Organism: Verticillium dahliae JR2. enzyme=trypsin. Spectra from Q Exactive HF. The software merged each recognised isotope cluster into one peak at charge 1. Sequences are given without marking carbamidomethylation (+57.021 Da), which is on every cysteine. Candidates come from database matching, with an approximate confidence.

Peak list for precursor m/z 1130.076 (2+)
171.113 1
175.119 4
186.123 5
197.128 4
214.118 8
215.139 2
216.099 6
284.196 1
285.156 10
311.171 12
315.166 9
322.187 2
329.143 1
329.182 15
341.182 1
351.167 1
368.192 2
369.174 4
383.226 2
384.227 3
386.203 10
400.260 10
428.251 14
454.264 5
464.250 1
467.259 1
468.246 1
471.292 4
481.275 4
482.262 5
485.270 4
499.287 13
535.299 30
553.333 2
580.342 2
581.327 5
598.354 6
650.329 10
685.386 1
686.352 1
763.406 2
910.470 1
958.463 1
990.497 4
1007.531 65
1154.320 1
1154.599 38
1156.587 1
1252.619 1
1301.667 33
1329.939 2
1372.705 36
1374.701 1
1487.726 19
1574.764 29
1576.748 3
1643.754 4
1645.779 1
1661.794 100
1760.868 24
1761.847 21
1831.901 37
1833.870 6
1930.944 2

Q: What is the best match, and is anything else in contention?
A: LTNVAVSSDAFFPFIDNVFR
Match confidence: confident
Other candidates: none close

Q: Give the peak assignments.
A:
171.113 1 int. VA
175.119 4 y1
186.123 5 int. NV-CO
197.128 4 b2-H2O
214.118 8 int. NV
215.139 2 b2
216.099 6 int. TN
284.196 1 unassigned
285.156 10 int. NVA
311.171 12 b3-H2O
315.166 9 int. TNV
322.187 2 y2
329.143 1 int. DNV
329.182 15 b3
341.182 1 unassigned
351.167 1 unassigned
368.192 2 unassigned
369.174 4 unassigned
383.226 2 unassigned
384.227 3 int. NVAV
386.203 10 int. TNVA
400.260 10 unassigned
428.251 14 b4
454.264 5 unassigned
464.250 1 unassigned
467.259 1 unassigned
468.246 1 unassigned
471.292 4 a5
481.275 4 b5-H2O
482.262 5 b5-NH3
485.270 4 unassigned
499.287 13 b5
535.299 30 y4
553.333 2 unassigned
580.342 2 b6-H2O
581.327 5 b6-NH3
598.354 6 b6
650.329 10 y5
685.386 1 b7
686.352 1 int. PFIDNV
763.406 2 y6
910.470 1 y7
958.463 1 unassigned
990.497 4 y8-NH3
1007.531 65 y8
1154.320 1 unassigned
1154.599 38 y9
1156.587 1 unassigned
1252.619 1 b12
1301.667 33 y10
1329.939 2 unassigned
1372.705 36 y11
1374.701 1 unassigned
1487.726 19 y12
1574.764 29 y13
1576.748 3 unassigned
1643.754 4 unassigned
1645.779 1 unassigned
1661.794 100 y14
1760.868 24 y15
1761.847 21 unassigned
1831.901 37 y16
1833.870 6 unassigned
1930.944 2 unassigned

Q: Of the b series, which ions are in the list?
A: b2, b3, b4, b5, b6, b7 and b12.

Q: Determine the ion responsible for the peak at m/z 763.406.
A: Peak m/z 763.406 -> y6: the last 6 residues (IDNVFR), charge 1+.

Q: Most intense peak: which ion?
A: m/z 1661.794 is assigned as y14, that is, the last 14 residues (SSDAFFPFIDNVFR), charge 1+.

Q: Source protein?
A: MGS-like domain-containing protein (BJF96_g4752, A0A2J8CVR0), residues 533 to 552.